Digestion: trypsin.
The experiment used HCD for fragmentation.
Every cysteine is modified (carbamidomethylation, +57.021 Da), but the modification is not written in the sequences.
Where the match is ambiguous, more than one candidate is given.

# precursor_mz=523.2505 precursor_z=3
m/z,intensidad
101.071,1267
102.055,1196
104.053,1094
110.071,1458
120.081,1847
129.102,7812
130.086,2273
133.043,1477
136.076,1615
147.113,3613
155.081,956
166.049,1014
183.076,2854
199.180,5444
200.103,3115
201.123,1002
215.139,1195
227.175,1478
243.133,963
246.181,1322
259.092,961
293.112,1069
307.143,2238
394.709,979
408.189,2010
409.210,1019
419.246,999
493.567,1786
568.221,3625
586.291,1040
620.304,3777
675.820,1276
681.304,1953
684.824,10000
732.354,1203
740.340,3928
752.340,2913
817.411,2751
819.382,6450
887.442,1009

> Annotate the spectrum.
147.113 -> y1 +K, 307.143 -> y2 +C, 408.189 -> y3 +T, 568.221 -> y4 +C, 681.304 -> y5 +L, 752.340 -> y6 +A, 620.304 -> y10²⁺, 684.824 -> y11²⁺ +E, 200.103 -> b2 +AQ, 586.291 -> b5 +ETR, 887.442 -> b8 +MVA, 129.102 -> y1-H2O, 130.086 -> y1-NH3, 675.820 -> y11-H2O²⁺, 740.340 -> y12-NH3²⁺, 183.076 -> b2-NH3, 101.071 -> immonium Q, 102.055 -> immonium E, 104.053 -> immonium M, 133.043 -> immonium C(cam)

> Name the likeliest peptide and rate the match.
AQETRMVALCTCK
Match confidence: 99%

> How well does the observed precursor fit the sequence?
A theoretical m/z of 523.2512 puts the error at -1.3 ppm.

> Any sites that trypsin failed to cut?
Number missed: 1, directly after R5.

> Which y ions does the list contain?
y1, y2, y3, y4, y5, y6, y10 and y11.

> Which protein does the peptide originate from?
CDGSH iron-sulfur domain-containing protein 3, mitochondrial (CISD3, P0C7P0), residues 89 to 101.